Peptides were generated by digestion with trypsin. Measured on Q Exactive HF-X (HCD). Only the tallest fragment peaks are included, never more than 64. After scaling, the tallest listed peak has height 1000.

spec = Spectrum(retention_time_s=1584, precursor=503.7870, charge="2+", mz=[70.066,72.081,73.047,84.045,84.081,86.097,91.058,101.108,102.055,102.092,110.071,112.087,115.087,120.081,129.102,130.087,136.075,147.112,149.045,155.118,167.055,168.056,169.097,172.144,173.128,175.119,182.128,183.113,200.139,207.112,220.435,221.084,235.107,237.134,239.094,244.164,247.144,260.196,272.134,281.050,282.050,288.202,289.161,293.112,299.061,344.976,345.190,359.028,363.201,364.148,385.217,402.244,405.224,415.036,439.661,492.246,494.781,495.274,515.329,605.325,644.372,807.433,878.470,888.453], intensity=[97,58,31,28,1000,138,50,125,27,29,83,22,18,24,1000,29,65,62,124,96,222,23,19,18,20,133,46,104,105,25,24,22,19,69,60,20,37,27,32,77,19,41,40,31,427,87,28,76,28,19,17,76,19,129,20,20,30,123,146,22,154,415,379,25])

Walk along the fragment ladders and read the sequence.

The precursor has m/z 503.7870 and charge 2+, which gives a neutral mass of 1005.559 Da.

y series, reading in from the C-terminus, initial value water plus a proton (19.018):
y1 175.119: +156.101 = R
y2 289.161: +114.042 = N
y3 402.244: +113.083 = L/I
y5 644.372: +242.128 = a gap, perhaps E + L/I, or K + N
y6 807.433: +163.061 = Y
y7 878.470: +71.037 = A
Last y ion to MH+: 128.10 = K

b ladder, starting at 1.007 for a proton, read from the N-terminus:
b2 200.139: +199.132 = a gap, perhaps A + K
b3 363.201: +163.062 = Y
b5 605.325: +242.124 = a gap, perhaps E + L/I, or K + N
Last b ion to MH+ minus water: 383.23 = an unread stretch

Partial sequence: KAY[242.124 Da]LNR. Mass does not tell L from I, so L stands for either.

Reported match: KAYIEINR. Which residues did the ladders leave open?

- IE: calculated 242.127, observed 242.124
The peptide's calculated mass is 1005.561 Da.

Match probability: 0.90
Not ruled out: KAYEIINR [0.10]
Identified fragments (top candidate): 175.12 = y1; 289.16 = y2; 402.24 = y3; 644.37 = y5; 807.43 = y6; 878.47 = y7; 200.14 = b2; 363.20 = b3; 605.33 = b5; 272.13 = y2-NH3; 385.22 = y3-NH3; 182.13 = b2-H2O; 183.11 = b2-NH3; 345.19 = b3-H2O; 101.11 = a1; 172.14 = a2; 494.78 = parent-H2O++; 495.27 = parent-NH3++; 84.05 = imm. E-H2O; 84.08 = imm. K-NH3; 86.10 = imm. L/I; 102.06 = imm. E; 112.09 = imm. R-NH3; 136.08 = imm. Y